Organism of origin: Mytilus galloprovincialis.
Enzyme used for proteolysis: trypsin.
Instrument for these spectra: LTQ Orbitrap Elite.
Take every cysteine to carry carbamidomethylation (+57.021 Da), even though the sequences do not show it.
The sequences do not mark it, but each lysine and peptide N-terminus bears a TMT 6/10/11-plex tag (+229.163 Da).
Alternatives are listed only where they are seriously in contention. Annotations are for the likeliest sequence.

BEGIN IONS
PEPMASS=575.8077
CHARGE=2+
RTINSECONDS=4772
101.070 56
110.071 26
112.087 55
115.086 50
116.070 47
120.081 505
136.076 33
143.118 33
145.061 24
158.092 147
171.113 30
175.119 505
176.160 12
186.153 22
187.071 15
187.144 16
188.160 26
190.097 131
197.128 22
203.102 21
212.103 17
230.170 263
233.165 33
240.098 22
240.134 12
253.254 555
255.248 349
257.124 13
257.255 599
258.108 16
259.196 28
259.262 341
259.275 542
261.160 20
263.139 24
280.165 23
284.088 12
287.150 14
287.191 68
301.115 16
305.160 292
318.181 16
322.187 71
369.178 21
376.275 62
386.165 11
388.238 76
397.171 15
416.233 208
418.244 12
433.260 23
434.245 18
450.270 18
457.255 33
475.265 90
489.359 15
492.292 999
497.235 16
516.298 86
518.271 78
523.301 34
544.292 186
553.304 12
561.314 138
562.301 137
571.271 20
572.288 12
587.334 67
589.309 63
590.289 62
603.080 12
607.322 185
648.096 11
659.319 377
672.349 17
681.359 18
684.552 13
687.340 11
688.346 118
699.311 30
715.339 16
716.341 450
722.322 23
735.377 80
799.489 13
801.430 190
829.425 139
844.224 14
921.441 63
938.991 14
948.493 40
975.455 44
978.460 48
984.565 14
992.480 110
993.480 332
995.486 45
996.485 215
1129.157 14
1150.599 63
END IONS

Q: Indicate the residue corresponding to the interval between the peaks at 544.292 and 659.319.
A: The match is asparagine (N) with deamidation: gap 115.027, residue mass 115.027.

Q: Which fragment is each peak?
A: 175.119: y(1) | 322.187: y(2) | 492.292: y(4) | 607.322: y(5) | 735.377: y(6) | 287.191: b(1) | 416.233: b(2) | 544.292: b(3) | 659.319: b(4) | 716.341: b(5) | 829.425: b(6) | 158.092: y(1)-NH3 | 305.160: y(2)-NH3 | 418.244: y(3)-NH3 | 475.265: y(4)-NH3 | 590.289: y(5)-NH3 | 699.311: b(5)-NH3 | 259.196: a(1) | 388.238: a(2) | 516.298: a(3) | 688.346: a(5) | 801.430: a(6) | 1150.599: parent | 143.118: int GL-CO | 171.113: int GL | 233.165: int LF-CO | 240.098: int EQ-H2O | 258.108: int EQ | 261.160: int LF | 301.115: int QN[+0.9840]G | 318.181: int GLF | 101.070: imm Q | 112.087: imm R-NH3 | 120.081: imm F | 230.170: intact tag

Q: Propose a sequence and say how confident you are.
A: GEQN[+0.9840]GLFR (firm)

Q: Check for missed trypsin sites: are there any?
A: None were missed.

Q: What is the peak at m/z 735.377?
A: Peak at m/z 735.377, assigned y(6): the last 6 residues (QNGLFR), charge 1+.

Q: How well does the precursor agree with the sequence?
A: By calculation the m/z is 575.8063, which means an error of +2.4 ppm.